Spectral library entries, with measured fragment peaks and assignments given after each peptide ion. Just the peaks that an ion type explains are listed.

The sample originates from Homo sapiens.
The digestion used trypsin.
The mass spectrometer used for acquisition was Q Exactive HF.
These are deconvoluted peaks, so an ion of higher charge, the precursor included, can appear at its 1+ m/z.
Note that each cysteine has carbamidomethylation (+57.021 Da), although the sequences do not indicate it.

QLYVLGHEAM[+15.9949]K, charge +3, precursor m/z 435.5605
- 101.071   0.09 a1
- 102.055   0.09 immonium E
- 110.072   0.46 immonium H
- 129.102   0.45 y1-H2O
- 130.086   0.16 y1-NH3
- 136.076   1.00 immonium Y
- 147.113   0.29 y1
- 214.155   0.25 a2
- 224.139   0.21 b2-H2O
- 294.148   0.19 y2
- 387.202   0.16 b3-H2O
- 388.187   0.11 b3-NH3
- 486.271   0.21 b4-H2O
- 494.228   0.13 y4
- 624.310   0.26 y6-CH4SO
- 631.287   0.34 y5
- 656.375   0.12 b6-H2O
- 688.308   0.62 y6
- 737.394   0.37 y7-CH4SO
- 801.392   0.89 y7
- 900.459   0.31 y8
- 922.478   0.13 b8-H2O
- 993.516   0.14 b9-H2O
- 1063.524   0.10 y9
Confidence: firm, 99%

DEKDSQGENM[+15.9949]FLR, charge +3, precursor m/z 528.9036
- 101.071   0.19 immonium Q
- 102.055   0.57 immonium E
- 120.081   0.26 immonium F
- 175.119   0.85 y1
- 217.082   0.65 a2
- 245.077   0.35 b2
- 288.203   0.50 y2
- 291.657   0.09 y4(2+)
- 373.173   0.10 b3
- 435.271   0.88 y3
- 488.199   0.24 b4
- 518.309   0.29 y4-CH4SO
- 575.232   0.19 b5
- 582.308   0.29 y4
- 632.352   0.84 y5-CH4SO
- 696.350   1.00 y5
- 818.416   0.38 y7-CH4SO
- 825.393   0.08 y6
- 865.388   0.15 y7-NH3
- 872.328   0.12 b8-NH3
- 882.414   0.19 y7
Confidence: firm, 99%

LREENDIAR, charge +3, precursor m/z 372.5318
- 102.056   0.07 immonium E
- 112.087   0.03 immonium R-NH3
- 157.109   0.03 y1-H2O
- 158.093   0.08 y1-NH3
- 175.119   0.30 y1
- 201.124   0.07 int(DI-CO)
- 229.118   0.02 int(DI)
- 229.130   0.09 y2-NH3
- 246.156   1.00 y2
- 253.166   0.12 b2-NH3
- 270.193   0.07 b2
- 359.240   0.29 y3
- 370.664   0.06 b6-NH3(2+)
- 399.236   0.05 b3
- 474.268   0.18 y4
- 500.283   0.06 a4
- 528.278   0.22 b4
- 588.314   0.04 y5
- 624.312   0.02 b5-H2O
- 642.320   0.11 b5
- 739.338   0.04 b6-H2O
- 740.321   0.16 b6-NH3
- 757.348   0.51 b6
- 985.470   0.05 y8-NH3
- 1002.497   0.05 y8
Confidence: firm, 99%

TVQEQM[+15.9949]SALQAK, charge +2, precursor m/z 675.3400
- 101.072   0.33 immonium Q
- 129.103   0.08 y1-H2O
- 130.086   0.04 y1-NH3
- 147.113   0.13 y1
- 173.129   1.00 a2
- 200.140   0.03 y2-H2O
- 201.124   0.30 b2
- 218.150   0.26 y2
- 228.134   0.04 int(VQ)
- 230.114   0.06 int(QE-CO)
- 240.098   0.05 int(QE-H2O)
- 242.150   0.01 int(LQ)
- 258.109   0.15 int(QE)
- 328.198   0.05 y3-H2O
- 329.182   0.20 b3
- 346.209   0.18 y3
- 368.157   0.03 int(QEQ-H2O)
- 386.166   0.04 int(QEQ)
- 437.727   0.04 y8-H2O(2+)
- 458.225   0.04 b4
- 459.293   0.15 y4
- 530.330   0.11 y5
- 566.277   0.47 y10-H2O(2+)
- 599.351   0.04 y6-H2O
- 617.363   0.29 y6
- 700.400   0.08 y7-CH4SO
- 764.398   0.22 y7
- 828.458   0.07 y8-CH4SO
- 875.430   0.10 y8-NH3
- 892.457   0.20 y8
- 957.502   0.14 y9-CH4SO
- 1003.494   0.03 y9-H2O
- 1004.479   0.02 b9
- 1021.499   0.35 y9
- 1068.534   0.10 b10-CH4SO
- 1085.559   0.11 y10-CH4SO
- 1114.518   0.05 b10-H2O
- 1115.506   0.01 b10-NH3
- 1131.547   0.02 y10-H2O
- 1132.532   0.15 b10
- 1149.559   0.30 y10
Confidence: firm, 99%

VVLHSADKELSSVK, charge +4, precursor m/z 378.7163
- 110.072   0.25 immonium H
- 129.102   0.34 y1-H2O
- 130.086   0.17 y1-NH3
- 147.113   0.24 y1
- 171.149   0.31 a2
- 185.165   0.19 int(VL-CO)
- 199.144   0.06 b2
- 213.160   0.04 int(VL)
- 223.155   0.05 int(LH-CO)
- 225.098   0.05 int(HS)
- 246.181   0.05 y2
- 251.150   0.20 int(LH)
- 333.213   0.06 y3
- 350.218   0.08 int(VLH)
- 411.162   0.06 int(HSAD)
- 420.245   0.20 y4
- 533.329   0.18 y5
- 590.325   1.00 b11(2+)
- 790.464   0.08 y7
- 905.493   0.07 y8
- 1045.552   0.05 y10-H2O
- 1063.563   0.37 y10
- 1182.611   0.32 y11-H2O
- 1200.621   0.75 y11
- 1295.693   0.12 y12-H2O
- 1313.706   0.28 y12
- 1412.775   0.12 y13
Confidence: firm, 99%